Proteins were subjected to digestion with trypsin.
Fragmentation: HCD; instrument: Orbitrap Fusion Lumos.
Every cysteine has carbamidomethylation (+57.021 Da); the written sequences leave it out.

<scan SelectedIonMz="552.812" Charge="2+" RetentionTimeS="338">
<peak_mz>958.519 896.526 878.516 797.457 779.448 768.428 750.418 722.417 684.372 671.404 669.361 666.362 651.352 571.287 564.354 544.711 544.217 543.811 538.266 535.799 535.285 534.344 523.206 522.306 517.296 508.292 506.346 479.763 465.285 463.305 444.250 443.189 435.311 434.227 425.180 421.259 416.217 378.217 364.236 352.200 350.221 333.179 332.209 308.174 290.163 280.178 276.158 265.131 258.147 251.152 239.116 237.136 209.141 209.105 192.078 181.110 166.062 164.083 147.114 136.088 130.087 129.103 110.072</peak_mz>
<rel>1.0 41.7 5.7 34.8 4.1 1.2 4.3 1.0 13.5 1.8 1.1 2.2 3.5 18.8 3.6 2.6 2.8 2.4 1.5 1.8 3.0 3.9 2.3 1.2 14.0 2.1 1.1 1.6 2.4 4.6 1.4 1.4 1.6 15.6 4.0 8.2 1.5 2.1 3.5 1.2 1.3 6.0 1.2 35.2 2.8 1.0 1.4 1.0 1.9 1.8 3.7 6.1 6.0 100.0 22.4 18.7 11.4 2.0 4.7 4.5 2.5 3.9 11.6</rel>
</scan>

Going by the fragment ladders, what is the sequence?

Precursor record: m/z 552.812 | charge 2+ | neutral mass 1103.609 Da.

y ions, from the C-terminus, starting at water plus a proton (19.018):
y1 147.114: +128.096 = K
y2 276.158: +129.044 = E
y3 333.179: +57.021 = G
y4 434.227: +101.048 = T
y5 571.287: +137.060 = H
y6 684.372: +113.085 = L/I
y7 797.457: +113.085 = L/I
y8 896.526: +99.069 = V
Last y -> MH+ (whole peptide): 208.09 = a gap that fits A + H (order open)

b ladder from the N-terminus, baseline proton = 1.007:
b2 209.105: +208.098 = a gap that fits A + H (order open)
b3 308.174: +99.069 = V
b4 421.259: +113.085 = L/I
b5 534.344: +113.085 = L/I
b6 671.404: +137.060 = H
b 958.519: +287.115 = a gap that fits T + W (order open)
From the last b ion to the whole peptide (MH+, less water): 128.09 = K

Reading, N- to C-terminus: (208.098 Da)VLLHTGEK (unresolved stretches are given as masses). I and L are not distinguished.

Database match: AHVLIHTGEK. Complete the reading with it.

- AH: calculated 208.096, observed 208.098
Its calculated mass is 1103.609 Da, and the precursor gives 1103.609.

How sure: 99%
Matched peaks: 110.072 imm(H), 129.103 y(1)-H2O, 130.087 y(1)-NH3, 147.114 y(1), 181.110 a(2), 209.105 b(2), 209.141 internal HV-CO, 237.136 internal HV, 239.116 internal HT, 251.152 internal IH, 258.147 y(2)-H2O, 276.158 y(2), 280.178 a(3), 290.163 b(3)-H2O, 308.174 b(3), 333.179 y(3), 350.221 internal HVL, 352.200 internal IHT, 364.236 internal LIH, 416.217 y(4)-H2O, 421.259 b(4), 425.180 internal HTGE, 434.227 y(4), 463.305 internal HVLI, 465.285 internal LIHT, 479.763 b(9)++, 506.346 a(5), 508.292 y(9)-H2O++, 517.296 y(9)++, 534.344 b(5), 543.811 p-H2O++, 571.287 y(5), 666.362 y(6)-H2O, 671.404 b(6), 684.372 y(6), 779.448 y(7)-H2O, 797.457 y(7), 878.516 y(8)-H2O, 896.526 y(8), 958.519 b(9)